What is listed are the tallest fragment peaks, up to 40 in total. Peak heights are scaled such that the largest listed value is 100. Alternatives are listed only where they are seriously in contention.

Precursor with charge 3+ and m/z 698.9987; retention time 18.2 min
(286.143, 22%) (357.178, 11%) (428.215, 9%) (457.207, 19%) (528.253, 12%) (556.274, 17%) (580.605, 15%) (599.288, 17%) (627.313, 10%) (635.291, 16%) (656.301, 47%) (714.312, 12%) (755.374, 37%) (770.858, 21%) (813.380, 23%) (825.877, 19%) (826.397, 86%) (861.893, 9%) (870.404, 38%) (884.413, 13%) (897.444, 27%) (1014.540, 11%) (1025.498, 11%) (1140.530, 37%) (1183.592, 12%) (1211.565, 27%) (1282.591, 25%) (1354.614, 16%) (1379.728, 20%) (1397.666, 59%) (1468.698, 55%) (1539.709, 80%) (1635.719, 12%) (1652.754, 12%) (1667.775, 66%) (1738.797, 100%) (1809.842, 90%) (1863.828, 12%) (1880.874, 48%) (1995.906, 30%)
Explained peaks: 656.301: y6+, 755.374: y7+, 826.397: y8+, 897.444: y9+, 1025.498: y10+, 1140.530: y11+, 1211.565: y12+, 1282.591: y13+, 1539.709: y16+, 1667.775: y17+, 1738.797: y18+, 1809.842: y19+, 1880.874: y20+, 1995.906: y21+, 286.143: b3+, 357.178: b4+, 428.215: b5+, 556.274: b6+, 627.313: b7+, 813.380: b9+, 884.413: b10+, 825.877: y17-NH3++, 1863.828: y20-NH3+
Hits: {"VDAAAQADAAADQAAVDAHEGK": "confident"}
Mods: none
Chemical formula: C85H135N27O35
Precursor mass error: +6.1 ppm
Intensity explained: 70%
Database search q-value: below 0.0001
Residues the ladder does not order: D8-A9, D17-K22

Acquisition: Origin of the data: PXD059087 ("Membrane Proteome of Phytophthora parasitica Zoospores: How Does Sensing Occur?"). Sampled organism(s): Phytophthora nicotianae. Experimental condition: material: zoospore flagella membrane fraction; time: zoospore stage; medium: V8 liquid medium, then 2% water agar for 7 days, zoospores released in water; extract: membrane-enriched (Mem-PER), SDS-PAGE gel band in-gel tryptic digest. Proteolysis: trypsin. Data were collected on timsTOF Pro.